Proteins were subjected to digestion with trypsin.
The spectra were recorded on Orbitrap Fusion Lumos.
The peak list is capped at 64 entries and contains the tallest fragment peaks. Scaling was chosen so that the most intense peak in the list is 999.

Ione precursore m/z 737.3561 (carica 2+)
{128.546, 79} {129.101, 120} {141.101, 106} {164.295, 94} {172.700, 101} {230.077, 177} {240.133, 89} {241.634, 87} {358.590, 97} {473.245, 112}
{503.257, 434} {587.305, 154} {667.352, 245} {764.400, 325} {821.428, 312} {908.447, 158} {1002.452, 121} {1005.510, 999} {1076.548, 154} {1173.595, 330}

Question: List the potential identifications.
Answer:
* GDGAPAPSGPPPPGSGR (99%)

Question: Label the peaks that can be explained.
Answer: 1005.51 is y11, 503.26 is y11++, 1173.60 is y13, 764.40 is y8, 821.43 is y9, 667.35 is y7, 230.08 is b3, 908.45 is y10, 1076.55 is y12, 587.31 is y13++, 473.25 is y5, 240.13 is int. APA

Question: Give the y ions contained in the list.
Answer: y5, y7, y8, y9, y10, y11, y12 and y13.

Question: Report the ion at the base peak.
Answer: The ion y11 gives the peak at m/z 1005.510; it corresponds to the last 11 residues (PSGPPPPGSGR), charge 1+.

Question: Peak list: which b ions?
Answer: b3.

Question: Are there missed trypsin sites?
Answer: There are none.